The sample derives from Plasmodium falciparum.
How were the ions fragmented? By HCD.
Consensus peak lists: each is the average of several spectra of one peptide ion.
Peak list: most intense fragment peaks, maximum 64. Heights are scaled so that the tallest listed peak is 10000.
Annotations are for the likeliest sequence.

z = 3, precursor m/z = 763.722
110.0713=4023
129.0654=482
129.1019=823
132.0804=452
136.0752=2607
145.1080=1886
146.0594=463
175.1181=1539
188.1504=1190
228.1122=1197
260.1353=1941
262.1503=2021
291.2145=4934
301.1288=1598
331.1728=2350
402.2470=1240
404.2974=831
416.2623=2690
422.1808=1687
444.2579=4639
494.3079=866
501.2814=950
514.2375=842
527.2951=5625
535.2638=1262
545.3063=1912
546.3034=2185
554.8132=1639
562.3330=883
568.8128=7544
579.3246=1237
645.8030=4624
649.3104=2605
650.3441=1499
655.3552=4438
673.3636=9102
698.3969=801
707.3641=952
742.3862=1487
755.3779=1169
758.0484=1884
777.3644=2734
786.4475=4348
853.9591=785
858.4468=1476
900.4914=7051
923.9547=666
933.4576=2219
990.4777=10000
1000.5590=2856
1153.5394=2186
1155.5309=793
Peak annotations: y1 +R at 175.1181; y2 +S at 262.1503; y3 +C[+57.0215] at 422.1808; y4 +L at 535.2638; y5 +N at 649.3104; y6 +Q at 777.3644; y8 +GV at 933.4576; y9 +G at 990.4777; y10 +Y at 1153.5394; y11++ +H at 645.8030; b1 +[+144.1021]-D at 260.1353; b2 +A at 331.1728; b3 +L at 444.2579; b4 +T at 545.3063; b5 +Q at 673.3636; b6 +I at 786.4475; b7 +N at 900.4914; b9++ +VH at 568.8128; b10++ +Y at 650.3441; b12++ +GG at 707.3641; b4-H2O at 527.2951; b5-H2O at 655.3552; a3 at 416.2623; prec-NH3+++ at 758.0484; internal HY at 301.1288; internal NVHY at 514.2375; immonium H at 110.0713; immonium Y at 136.0752; whole tag at 145.1080
Peptide candidates:
- [+144.1021]-DALTQINVHYGGVQNLC[+57.0215]SR (prob. 0.99)
Modified residues: an iTRAQ 4-plex tag on the N-terminus and carbamidomethylation on C17 | Elemental formula: C94[13C]3H157N30[15N]O31S | Intensity explained: 77% | Bonds covered: 18 of 18